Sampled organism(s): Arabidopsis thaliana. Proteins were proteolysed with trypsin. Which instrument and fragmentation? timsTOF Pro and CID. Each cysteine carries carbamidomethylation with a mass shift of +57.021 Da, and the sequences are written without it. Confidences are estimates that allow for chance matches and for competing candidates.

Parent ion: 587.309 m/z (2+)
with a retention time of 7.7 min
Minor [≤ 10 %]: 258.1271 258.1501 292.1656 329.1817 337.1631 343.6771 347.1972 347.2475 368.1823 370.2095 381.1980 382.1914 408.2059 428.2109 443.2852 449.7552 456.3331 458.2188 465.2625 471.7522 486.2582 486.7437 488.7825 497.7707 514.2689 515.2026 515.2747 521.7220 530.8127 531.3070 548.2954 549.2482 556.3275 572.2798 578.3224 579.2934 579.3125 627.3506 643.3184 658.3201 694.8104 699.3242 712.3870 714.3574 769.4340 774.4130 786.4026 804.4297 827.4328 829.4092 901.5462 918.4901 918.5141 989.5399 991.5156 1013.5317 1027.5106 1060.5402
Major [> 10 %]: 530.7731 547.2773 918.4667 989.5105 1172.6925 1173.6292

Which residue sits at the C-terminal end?
K, that is, lysine.

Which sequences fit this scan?
LAANEKAEAEK
ID confidence: 0.99
Other contenders: nothing close

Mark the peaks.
{"y3+ +AEK": 347.1972, "y5+ +AE": 547.2773, "y7+ +EK": 804.4297, "y8+ +N": 918.4667, "y9+ +A": 989.5105, "y10+ +A": 1060.5402, "y10++": 530.7731, "b4+": 370.2095, "b6+ +EK": 627.3506, "b8+ +AE": 827.4328, "b10+ +AE": 1027.5106, "b10++": 514.2689, "y2-H2O+": 258.1501, "y3-H2O+": 329.1817, "y4-H2O+": 458.2188, "y7-H2O+": 786.4026, "y9-NH3++": 486.7437, "p+": 1173.6292}

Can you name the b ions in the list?
b4, b6, b8 and b10.